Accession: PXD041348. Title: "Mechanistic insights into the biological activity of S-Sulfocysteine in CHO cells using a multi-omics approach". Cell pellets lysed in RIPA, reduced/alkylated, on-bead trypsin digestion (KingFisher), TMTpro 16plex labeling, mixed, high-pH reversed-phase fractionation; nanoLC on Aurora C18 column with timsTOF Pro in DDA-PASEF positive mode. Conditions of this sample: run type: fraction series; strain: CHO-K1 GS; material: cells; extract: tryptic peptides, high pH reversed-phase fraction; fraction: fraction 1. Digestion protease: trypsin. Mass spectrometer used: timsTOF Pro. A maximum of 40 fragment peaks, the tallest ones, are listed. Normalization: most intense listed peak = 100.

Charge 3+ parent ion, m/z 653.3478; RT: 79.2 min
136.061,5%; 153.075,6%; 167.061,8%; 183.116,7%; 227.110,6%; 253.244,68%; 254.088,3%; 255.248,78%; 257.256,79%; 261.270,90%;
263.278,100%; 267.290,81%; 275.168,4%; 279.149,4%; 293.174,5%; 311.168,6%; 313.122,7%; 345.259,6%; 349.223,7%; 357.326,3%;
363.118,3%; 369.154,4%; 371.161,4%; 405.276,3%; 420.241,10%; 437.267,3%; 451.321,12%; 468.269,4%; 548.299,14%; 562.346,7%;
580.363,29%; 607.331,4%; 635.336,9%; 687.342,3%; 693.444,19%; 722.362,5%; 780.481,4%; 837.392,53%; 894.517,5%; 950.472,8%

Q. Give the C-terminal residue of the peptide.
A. K, lysine.

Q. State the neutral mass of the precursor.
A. 1957.022 Da, the result of (m/z minus 1.00728) times 3.

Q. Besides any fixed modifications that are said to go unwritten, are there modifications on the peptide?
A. Yes. To be listed: a TMTpro tag on the N-terminus and a TMTpro tag on K12.

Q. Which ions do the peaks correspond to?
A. 451.321 y1, 580.363 y2, 693.444 y3, 780.481 y4, 894.517 y5, 420.241 b1, 548.299 b2, 635.336 b3, 722.362 b4, 837.392 b5, 950.472 b6, 562.346 y2-H2O, 607.331 a3

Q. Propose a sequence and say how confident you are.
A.
* (tmtpro)-DQSSDLNNSLEK(tmtpro)	99%

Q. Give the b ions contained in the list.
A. b1, b2, b3, b4, b5 and b6.

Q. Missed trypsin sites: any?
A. No.